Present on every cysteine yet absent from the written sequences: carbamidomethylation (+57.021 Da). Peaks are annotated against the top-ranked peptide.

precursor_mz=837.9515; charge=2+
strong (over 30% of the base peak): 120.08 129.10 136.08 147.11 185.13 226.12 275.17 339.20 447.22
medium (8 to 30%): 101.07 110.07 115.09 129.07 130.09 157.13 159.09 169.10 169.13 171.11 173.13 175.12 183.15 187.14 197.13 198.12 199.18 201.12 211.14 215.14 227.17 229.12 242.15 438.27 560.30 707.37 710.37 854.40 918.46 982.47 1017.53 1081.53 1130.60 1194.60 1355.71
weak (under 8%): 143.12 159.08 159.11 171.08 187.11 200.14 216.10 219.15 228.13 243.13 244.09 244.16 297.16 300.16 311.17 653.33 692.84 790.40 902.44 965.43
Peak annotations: 147.11: y1 | 275.17: y3 | 447.22: y5 | 560.30: y6 | 707.37: y7 | 854.40: y8 | 982.47: y9 | 1081.53: y10 | 1194.60: y11 | 710.37: y13^2 | 185.13: b2 | 129.10: y1-H2O | 130.09: y1-NH3 | 200.14: y2-H2O | 201.12: y2-NH3 | 918.46: y9-CH4SO | 965.43: y9-NH3 | 1017.53: y10-CH4SO | 653.33: y12-NH3^2 | 157.13: a2 | 244.09: DGA internal | 297.16: APQ internal | 339.20: PQL internal | 438.27: PQLV internal | 101.07: Q immonium | 120.08: F immonium
Rank 1: LAAPQLVQM(ox)FIGDGAK 99%
Modified residues: oxidation on M9 | Formula: C75H123N19O22S | Source protein: 26S proteasome regulatory subunit 6A (DASC09_052740, A0AAV5QTW8) | Residues: 256-271 | Neutral mass: 1673.888 Da | Residues the ladder does not order: L1-A2, P4-Q5, G12-D13, G14-A15

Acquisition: The biological source of the sample is Saccharomycopsis capsularis. Sample conditions: strain: CBS5638; material: cells; treatment: sporulation; time: 24 days; medium: YM agar. Digestion of the proteins employed trypsin. Spectrometer: Q Exactive. Processing: isotope clusters collapsed and converted to charge 1; other peaks left as measured.